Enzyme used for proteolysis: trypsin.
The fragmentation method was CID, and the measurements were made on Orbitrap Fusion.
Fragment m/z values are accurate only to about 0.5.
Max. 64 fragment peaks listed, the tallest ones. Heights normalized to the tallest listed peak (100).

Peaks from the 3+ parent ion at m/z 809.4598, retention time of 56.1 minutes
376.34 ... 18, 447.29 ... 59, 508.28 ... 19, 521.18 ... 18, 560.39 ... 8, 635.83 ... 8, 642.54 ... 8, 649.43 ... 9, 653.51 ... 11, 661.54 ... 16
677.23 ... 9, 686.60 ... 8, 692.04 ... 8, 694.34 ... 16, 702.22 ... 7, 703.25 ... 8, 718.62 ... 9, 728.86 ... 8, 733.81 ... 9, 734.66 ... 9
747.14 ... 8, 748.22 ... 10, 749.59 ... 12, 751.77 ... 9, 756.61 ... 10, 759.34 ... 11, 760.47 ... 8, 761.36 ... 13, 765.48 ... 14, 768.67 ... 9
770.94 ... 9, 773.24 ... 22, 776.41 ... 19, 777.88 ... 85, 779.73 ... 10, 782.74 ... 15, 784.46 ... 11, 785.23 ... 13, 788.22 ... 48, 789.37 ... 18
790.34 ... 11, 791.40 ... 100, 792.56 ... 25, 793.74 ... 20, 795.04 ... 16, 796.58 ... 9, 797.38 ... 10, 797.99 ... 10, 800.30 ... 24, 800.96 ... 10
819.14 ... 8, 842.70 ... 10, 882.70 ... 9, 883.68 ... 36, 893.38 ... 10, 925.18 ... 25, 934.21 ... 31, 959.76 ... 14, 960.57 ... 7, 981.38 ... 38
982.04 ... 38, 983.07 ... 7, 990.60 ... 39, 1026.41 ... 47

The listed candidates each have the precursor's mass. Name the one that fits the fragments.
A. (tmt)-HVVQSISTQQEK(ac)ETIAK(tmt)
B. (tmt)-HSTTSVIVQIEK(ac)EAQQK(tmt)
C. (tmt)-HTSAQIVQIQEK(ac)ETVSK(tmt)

Best fit: A
Looking at matched b and y ions, we get 14 for A, 7 for B and 5 for C.

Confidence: 99%
Peaks accounted for: y2 = 447.29, b16^2+ = 1026.41, b15^2+ = 990.60, y15^2+ = 981.38, b13^2+ = 883.68, b14^2+ = 934.21, y1 = 376.34, y4 = 661.54, y3 = 560.39, b12^2+ = 819.14